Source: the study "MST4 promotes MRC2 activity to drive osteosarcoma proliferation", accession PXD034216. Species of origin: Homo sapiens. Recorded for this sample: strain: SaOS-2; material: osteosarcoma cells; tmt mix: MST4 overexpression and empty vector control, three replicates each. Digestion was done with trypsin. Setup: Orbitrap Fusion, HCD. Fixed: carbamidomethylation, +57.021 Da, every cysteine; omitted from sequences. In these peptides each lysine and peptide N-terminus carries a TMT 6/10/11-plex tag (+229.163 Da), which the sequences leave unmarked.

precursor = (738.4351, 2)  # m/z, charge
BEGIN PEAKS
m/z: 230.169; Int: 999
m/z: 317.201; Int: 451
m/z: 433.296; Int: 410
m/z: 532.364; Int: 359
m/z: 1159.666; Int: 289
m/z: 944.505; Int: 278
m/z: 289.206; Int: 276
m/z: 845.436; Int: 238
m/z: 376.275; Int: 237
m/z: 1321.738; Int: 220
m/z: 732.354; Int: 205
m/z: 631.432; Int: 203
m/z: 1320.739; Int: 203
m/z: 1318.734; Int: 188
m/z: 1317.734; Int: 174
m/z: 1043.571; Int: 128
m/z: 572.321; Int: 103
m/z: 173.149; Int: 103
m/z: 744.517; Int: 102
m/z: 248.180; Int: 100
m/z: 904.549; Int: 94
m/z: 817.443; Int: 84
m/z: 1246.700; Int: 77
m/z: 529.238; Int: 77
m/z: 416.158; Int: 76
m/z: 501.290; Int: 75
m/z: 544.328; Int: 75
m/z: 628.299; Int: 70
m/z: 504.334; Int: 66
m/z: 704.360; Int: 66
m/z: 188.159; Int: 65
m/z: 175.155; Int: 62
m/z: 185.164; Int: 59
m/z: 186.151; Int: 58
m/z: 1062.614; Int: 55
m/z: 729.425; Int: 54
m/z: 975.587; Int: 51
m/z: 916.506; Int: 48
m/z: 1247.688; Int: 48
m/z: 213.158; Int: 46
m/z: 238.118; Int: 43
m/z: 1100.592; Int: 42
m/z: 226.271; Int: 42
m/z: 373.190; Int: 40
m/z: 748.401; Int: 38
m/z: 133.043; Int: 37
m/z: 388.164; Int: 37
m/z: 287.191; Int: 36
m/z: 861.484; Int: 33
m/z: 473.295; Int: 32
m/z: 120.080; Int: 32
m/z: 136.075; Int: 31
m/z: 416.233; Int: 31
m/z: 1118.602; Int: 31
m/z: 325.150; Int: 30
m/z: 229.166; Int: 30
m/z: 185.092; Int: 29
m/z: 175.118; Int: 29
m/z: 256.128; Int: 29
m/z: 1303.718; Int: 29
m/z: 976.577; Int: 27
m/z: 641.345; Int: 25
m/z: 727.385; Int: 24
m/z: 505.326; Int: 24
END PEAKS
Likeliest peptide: SPSACLVVGK
P(correct): 99%
Could also be: -
Modified residues: only the fixed ones
Theoretical neutral mass: 1474.8583 Da
Mass error: -1.8 ppm
Matched intensity: 72%
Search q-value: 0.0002
Precursor neutral mass: 1474.856 Da
Fragment annotation:
BEGIN PEAKS
m/z: 230.169; Int: 999 [tag ion]
m/z: 317.201; Int: 451 [b1]
m/z: 433.296; Int: 410 [y2]
m/z: 532.364; Int: 359 [y3]
m/z: 1159.666; Int: 289 [y9]
m/z: 944.505; Int: 278 [b7]
m/z: 289.206; Int: 276 [a1]
m/z: 845.436; Int: 238 [b6]
m/z: 376.275; Int: 237 [y1]
m/z: 1321.738; Int: 220 [unknown]
m/z: 732.354; Int: 205 [b5]
m/z: 631.432; Int: 203 [y4]
m/z: 1320.739; Int: 203 [unknown]
m/z: 1318.734; Int: 188 [unknown]
m/z: 1317.734; Int: 174 [unknown]
m/z: 1043.571; Int: 128 [b8]
m/z: 572.321; Int: 103 [b4]
m/z: 173.149; Int: 103 [unknown]
m/z: 744.517; Int: 102 [y5]
m/z: 248.180; Int: 100 [unknown]
m/z: 904.549; Int: 94 [y6]
m/z: 817.443; Int: 84 [a6]
m/z: 1246.700; Int: 77 [unknown]
m/z: 529.238; Int: 77 [unknown]
m/z: 416.158; Int: 76 [int PSAC]
m/z: 501.290; Int: 75 [b3]
m/z: 544.328; Int: 75 [a4]
m/z: 628.299; Int: 70 [unknown]
m/z: 504.334; Int: 66 [unknown]
m/z: 704.360; Int: 66 [a5]
m/z: 188.159; Int: 65 [unknown]
m/z: 175.155; Int: 62 [unknown]
m/z: 185.164; Int: 59 [int LV-CO]
m/z: 186.151; Int: 58 [unknown]
m/z: 1062.614; Int: 55 [y8]
m/z: 729.425; Int: 54 [p-H2O(2+)]
m/z: 975.587; Int: 51 [y7]
m/z: 916.506; Int: 48 [a7]
m/z: 1247.688; Int: 48 [unknown]
m/z: 213.158; Int: 46 [int LV]
m/z: 238.118; Int: 43 [int PSA-H2O]
m/z: 1100.592; Int: 42 [b9]
m/z: 226.271; Int: 42 [unknown]
m/z: 373.190; Int: 40 [int CLV]
m/z: 748.401; Int: 38 [unknown]
m/z: 133.043; Int: 37 [imm. C(cam)]
m/z: 388.164; Int: 37 [unknown]
m/z: 287.191; Int: 36 [unknown]
m/z: 861.484; Int: 33 [unknown]
m/z: 473.295; Int: 32 [a3]
m/z: 120.080; Int: 32 [unknown]
m/z: 136.075; Int: 31 [unknown]
m/z: 416.233; Int: 31 [unknown]
m/z: 1118.602; Int: 31 [unknown]
m/z: 325.150; Int: 30 [unknown]
m/z: 229.166; Int: 30 [unknown]
m/z: 185.092; Int: 29 [int PS]
m/z: 175.118; Int: 29 [unknown]
m/z: 256.128; Int: 29 [int PSA]
m/z: 1303.718; Int: 29 [unknown]
m/z: 976.577; Int: 27 [unknown]
m/z: 641.345; Int: 25 [unknown]
m/z: 727.385; Int: 24 [unknown]
m/z: 505.326; Int: 24 [unknown]
END PEAKS